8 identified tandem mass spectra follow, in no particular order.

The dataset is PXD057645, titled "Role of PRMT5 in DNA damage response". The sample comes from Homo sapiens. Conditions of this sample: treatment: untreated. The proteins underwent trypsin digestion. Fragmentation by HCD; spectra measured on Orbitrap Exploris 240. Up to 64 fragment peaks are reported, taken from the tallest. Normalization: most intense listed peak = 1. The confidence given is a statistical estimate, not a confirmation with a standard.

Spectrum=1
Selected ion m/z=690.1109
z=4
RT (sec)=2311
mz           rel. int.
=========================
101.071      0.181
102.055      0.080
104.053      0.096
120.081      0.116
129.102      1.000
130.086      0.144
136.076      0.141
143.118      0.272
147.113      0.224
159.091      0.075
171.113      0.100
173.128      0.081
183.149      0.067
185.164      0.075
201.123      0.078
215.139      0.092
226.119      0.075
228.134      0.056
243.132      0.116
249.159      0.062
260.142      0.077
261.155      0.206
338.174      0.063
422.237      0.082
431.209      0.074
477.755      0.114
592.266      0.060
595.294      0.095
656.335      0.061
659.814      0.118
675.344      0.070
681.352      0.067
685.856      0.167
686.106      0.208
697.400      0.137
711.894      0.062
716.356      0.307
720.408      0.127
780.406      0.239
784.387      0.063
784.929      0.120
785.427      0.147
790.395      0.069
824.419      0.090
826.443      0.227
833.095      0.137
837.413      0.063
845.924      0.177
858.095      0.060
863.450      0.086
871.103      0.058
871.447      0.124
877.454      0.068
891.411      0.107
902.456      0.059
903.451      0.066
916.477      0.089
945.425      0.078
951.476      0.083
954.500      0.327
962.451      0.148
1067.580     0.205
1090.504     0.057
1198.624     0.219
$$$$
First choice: AVQRLEEQLMKLEVQATDREENK
Confidence in the match: very strong, 99%
Fragment ions:
mz,ion
101.071,Q immonium
102.055,E immonium
104.053,M immonium
129.102,y1-18
130.086,y1-17
143.118,a2
147.113,y1
171.113,b2
215.139,LE-28 internal
228.134,VQ internal
243.132,LE internal
260.142,MK internal
261.155,y2
338.174,y5(2+)
477.755,b8(2+)
595.294,y10(2+)
659.814,y11(2+)
675.344,y5
685.856,prec-17(4+)
686.106,prec-17(4+)+i
697.400,b6
711.894,b12-17(2+)
716.356,y12(2+)
720.408,b12(2+)
780.406,y13(2+)
784.929,b13(2+)
785.427,b13(2+)+i
826.443,b7
833.095,b21(3+)
837.413,y14-17(2+)
845.924,y14(2+)
871.103,b22(3+)
891.411,y7
902.456,y15(2+)
945.425,y8-17
954.500,b8
962.451,y8
1067.580,b9
1090.504,y9
1198.624,b10

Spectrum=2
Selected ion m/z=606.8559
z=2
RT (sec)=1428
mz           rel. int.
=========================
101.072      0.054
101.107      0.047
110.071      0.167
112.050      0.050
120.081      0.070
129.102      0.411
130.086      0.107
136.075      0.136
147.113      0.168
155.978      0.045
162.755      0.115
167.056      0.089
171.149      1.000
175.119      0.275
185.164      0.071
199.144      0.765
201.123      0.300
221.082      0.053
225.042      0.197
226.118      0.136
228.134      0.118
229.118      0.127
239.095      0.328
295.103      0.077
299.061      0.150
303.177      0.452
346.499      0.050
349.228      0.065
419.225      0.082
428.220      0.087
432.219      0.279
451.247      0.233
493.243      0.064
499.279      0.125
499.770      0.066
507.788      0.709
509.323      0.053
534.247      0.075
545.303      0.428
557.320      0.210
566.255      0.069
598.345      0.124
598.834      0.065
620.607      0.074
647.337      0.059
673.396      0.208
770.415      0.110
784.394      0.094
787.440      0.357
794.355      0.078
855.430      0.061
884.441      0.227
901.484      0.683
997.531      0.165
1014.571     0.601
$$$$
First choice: VVINNKLEQR
Confidence in the match: very strong, 99%
Fragment ions:
mz,ion
101.072,Q immonium
101.107,K immonium
171.149,a2
175.119,y1
199.144,b2
228.134,IN internal
303.177,y2
432.219,y3
451.247,y7(2+)
499.279,y8-17(2+)
507.788,y8(2+)
545.303,y4
557.320,y9(2+)
598.345,prec-17(2+)
673.396,y5
770.415,y6-17
787.440,y6
901.484,y7
997.531,y8-17
1014.571,y8

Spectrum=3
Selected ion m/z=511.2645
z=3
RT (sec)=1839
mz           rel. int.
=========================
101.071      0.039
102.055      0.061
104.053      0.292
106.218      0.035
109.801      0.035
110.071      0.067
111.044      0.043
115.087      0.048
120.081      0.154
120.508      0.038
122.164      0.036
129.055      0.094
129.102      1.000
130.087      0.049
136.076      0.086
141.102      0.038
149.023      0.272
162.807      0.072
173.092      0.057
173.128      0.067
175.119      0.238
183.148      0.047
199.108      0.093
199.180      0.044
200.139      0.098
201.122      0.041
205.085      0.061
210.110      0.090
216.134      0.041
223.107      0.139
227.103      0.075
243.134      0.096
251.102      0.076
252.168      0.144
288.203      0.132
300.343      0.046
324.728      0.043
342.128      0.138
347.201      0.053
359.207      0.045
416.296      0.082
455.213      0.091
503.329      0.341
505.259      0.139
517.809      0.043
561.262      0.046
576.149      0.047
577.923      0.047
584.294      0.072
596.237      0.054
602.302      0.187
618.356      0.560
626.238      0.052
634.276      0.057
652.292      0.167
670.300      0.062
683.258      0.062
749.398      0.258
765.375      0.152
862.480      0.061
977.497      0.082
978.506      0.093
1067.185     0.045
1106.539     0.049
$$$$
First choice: EAKPEDLMDSKLR
Confidence in the match: strong, 90%
Other candidates: EAKPDELMDSKLR (very weak, 10%)
Another sequence also explains some of the peaks.
Fragment ions (best match):
mz,ion
102.055,a1
104.053,M immonium
173.092,a2
175.119,y1
199.108,PE-28 internal
200.139,y3-17(2+)
216.134,SK internal
227.103,PE internal
252.168,y4(2+)
288.203,y2
342.128,PED internal
416.296,y3
455.213,PEDL internal
503.329,y4
505.259,prec-18(3+)
602.302,y10(2+)
618.356,y5
652.292,b6-18
670.300,b6
749.398,y6
765.375,b7-18
862.480,y7
977.497,y8
978.506,y8+i
1106.539,y9

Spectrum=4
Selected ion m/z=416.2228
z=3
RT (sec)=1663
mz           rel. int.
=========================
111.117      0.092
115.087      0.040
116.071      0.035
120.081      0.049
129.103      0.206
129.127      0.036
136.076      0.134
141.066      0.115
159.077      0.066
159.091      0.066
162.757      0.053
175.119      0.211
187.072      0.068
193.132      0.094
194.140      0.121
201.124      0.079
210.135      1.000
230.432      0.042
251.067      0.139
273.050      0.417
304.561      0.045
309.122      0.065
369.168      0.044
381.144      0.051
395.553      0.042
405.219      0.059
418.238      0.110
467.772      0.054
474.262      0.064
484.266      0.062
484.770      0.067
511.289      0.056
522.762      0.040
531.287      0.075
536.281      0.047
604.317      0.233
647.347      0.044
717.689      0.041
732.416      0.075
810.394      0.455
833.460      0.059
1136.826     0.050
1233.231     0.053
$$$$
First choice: ADINTKWAATR
Confidence in the match: very strong, 99%
Fragment ions:
mz,ion
159.077,a2
159.091,W immonium
175.119,y1
187.072,b2
418.238,y4
474.262,y8(2+)
604.317,y5
732.416,y6
833.460,y7

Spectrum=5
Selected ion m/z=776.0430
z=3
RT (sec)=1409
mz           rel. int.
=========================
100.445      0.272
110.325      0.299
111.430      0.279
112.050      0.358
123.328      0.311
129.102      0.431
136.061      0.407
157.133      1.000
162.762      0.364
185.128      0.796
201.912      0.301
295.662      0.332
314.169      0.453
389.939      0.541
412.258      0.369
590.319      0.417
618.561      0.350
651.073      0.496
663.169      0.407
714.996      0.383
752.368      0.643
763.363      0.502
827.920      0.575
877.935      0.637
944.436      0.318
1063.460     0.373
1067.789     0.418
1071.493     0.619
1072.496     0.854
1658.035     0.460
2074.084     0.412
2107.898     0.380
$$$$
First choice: ALEEETKNHEAQIQDMRQR
Confidence in the match: strong, 90%
Fragment ions:
mz,ion
157.133,a2
185.128,b2
295.662,y4(2+)
314.169,b3
590.319,y4
763.363,y12(2+)
877.935,y14(2+)
1071.493,y17(2+)

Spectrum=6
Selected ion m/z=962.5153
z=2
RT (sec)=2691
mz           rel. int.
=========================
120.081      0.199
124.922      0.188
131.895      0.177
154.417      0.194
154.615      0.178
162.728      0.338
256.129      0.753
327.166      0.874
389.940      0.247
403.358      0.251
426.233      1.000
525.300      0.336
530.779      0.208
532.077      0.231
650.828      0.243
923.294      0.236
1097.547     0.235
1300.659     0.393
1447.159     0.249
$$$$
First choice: [Acetyl]-AAAAVVVPAEWIKNWEK
Confidence in the match: strong, 90%
Fragment ions:
mz,ion
256.129,b3
327.166,b4
426.233,b5
525.300,b6
650.828,y10(2+)
1300.659,y10

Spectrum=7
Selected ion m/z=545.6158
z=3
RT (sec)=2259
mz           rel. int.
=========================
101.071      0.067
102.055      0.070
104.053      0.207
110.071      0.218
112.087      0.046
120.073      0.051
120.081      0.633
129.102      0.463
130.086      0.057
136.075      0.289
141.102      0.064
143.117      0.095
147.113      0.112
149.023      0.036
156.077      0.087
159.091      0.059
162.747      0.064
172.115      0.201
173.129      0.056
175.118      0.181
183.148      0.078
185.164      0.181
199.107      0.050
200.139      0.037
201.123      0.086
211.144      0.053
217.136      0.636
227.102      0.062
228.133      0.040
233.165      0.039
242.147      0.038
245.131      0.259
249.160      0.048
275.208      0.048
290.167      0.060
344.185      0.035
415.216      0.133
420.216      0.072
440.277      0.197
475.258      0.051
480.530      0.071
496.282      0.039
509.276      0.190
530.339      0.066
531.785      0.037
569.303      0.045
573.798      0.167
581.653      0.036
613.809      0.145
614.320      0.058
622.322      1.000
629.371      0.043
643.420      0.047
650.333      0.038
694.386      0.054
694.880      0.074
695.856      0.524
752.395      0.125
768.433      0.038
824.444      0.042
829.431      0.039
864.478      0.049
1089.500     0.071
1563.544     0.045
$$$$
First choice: MLFPEAQRLESTGR
Confidence in the match: very strong, 99%
Fragment ions:
mz,ion
101.071,Q immonium
102.055,E immonium
104.053,M immonium
112.087,R-17 immonium
120.081,F immonium
175.118,y1
199.107,PE-28 internal
217.136,a2
227.102,PE internal
245.131,b2
415.216,y11(3+)
420.216,y4
509.276,y9(2+)
573.798,y10(2+)
613.809,y11-17(2+)
622.322,y11(2+)
695.856,y12(2+)
752.395,y13(2+)

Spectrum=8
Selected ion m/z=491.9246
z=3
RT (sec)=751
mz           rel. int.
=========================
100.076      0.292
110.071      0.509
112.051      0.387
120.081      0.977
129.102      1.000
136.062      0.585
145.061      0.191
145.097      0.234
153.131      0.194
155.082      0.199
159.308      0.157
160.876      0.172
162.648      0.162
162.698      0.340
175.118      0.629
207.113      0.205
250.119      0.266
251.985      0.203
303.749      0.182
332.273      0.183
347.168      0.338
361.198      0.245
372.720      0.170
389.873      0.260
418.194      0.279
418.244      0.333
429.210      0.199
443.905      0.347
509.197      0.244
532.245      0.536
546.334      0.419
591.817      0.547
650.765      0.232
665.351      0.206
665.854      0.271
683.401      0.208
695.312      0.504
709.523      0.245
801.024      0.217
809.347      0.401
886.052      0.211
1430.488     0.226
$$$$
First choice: GSFGKDQAHKGSVR
Confidence in the match: strong, 90%
Fragment ions:
mz,ion
110.071,H immonium
120.081,F immonium
145.061,b2
175.118,y1
418.244,y4
429.210,GKDQ internal
443.905,y12(3+)
546.334,y5
591.817,y11(2+)
665.351,y12(2+)
665.854,y12(2+)+i
683.401,y6